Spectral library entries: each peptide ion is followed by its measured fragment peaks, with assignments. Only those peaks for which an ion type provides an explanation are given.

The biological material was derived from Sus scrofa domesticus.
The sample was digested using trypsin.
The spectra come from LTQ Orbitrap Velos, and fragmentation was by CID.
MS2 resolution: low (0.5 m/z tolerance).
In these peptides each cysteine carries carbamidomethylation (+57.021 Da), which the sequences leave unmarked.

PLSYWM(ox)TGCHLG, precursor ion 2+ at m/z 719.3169
1. 211.15 [12] b2
2. 298.23 [27] b3
3. 326.27 [16] y3
4. 443.27 [19] b4-18
5. 461.40 [14] b4
6. 468.31 [16] y4-18
7. 543.33 [18] y5
8. 619.42 [15] a5
9. 625.41 [50] b10^2
10. 644.38 [65] y6
11. 645.18 [18] y6 M+1
12. 647.34 [20] b5
13. 682.15 [67] b11^2
14. 791.40 [42] y7
15. 794.44 [17] b6
16. 977.50 [80] y8
17. 1140.55 [39] y9
18. 1141.50 [13] y9 M+1
19. 1227.67 [100] y10
20. 1228.59 [49] y10 M+1
Conf.: 99%